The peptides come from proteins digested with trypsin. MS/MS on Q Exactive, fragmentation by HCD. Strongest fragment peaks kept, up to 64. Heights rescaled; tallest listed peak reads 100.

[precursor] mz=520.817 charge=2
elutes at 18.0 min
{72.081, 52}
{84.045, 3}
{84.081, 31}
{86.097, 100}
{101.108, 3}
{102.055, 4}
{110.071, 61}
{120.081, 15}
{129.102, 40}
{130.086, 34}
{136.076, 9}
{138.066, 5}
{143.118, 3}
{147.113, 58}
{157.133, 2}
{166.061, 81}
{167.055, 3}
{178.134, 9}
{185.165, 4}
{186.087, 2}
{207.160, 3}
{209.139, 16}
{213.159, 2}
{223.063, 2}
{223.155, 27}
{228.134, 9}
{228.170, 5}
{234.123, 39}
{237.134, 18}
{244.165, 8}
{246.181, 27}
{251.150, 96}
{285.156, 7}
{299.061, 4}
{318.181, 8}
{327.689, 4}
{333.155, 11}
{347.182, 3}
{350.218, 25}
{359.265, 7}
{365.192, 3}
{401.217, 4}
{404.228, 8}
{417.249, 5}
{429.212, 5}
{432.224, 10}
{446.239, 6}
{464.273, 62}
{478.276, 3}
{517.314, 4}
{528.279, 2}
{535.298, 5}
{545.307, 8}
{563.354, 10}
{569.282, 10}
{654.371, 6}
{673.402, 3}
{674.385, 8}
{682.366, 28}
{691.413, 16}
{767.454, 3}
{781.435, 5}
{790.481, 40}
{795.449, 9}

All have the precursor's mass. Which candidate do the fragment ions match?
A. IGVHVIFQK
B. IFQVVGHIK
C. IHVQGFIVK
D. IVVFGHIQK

Which one? C, IHVQGFIVK. The counts of b and y ions that match are 2 for A, 3 for B, 13 for C and 3 for D.

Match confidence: 99%
Fragment annotation:
* 72.081 = imm V
* 84.045 = imm Q-NH3
* 84.081 = imm K-NH3
* 86.097 = imm L/I
* 101.108 = imm K
* 110.071 = imm H
* 120.081 = imm F
* 129.102 = y1-H2O
* 130.086 = y1-NH3
* 147.113 = y1
* 185.165 = IV-CO internal
* 186.087 = QG internal
* 209.139 = HV-CO internal
* 213.159 = IV internal
* 223.155 = a2
* 228.134 = VQ internal
* 228.170 = y2-H2O
* 237.134 = HV internal
* 246.181 = y2
* 251.150 = b2
* 285.156 = VQG internal
* 318.181 = GFI internal
* 333.155 = QGF internal
* 350.218 = b3
* 359.265 = y3
* 365.192 = HVQ internal
* 417.249 = GFIV internal
* 432.224 = VQGF internal
* 446.239 = QGFI internal
* 464.273 = y8^2
* 478.276 = b4
* 535.298 = b5
* 563.354 = y5
* 654.371 = a6
* 674.385 = y6-NH3
* 682.366 = b6
* 691.413 = y6
* 767.454 = a7
* 790.481 = y7
* 795.449 = b7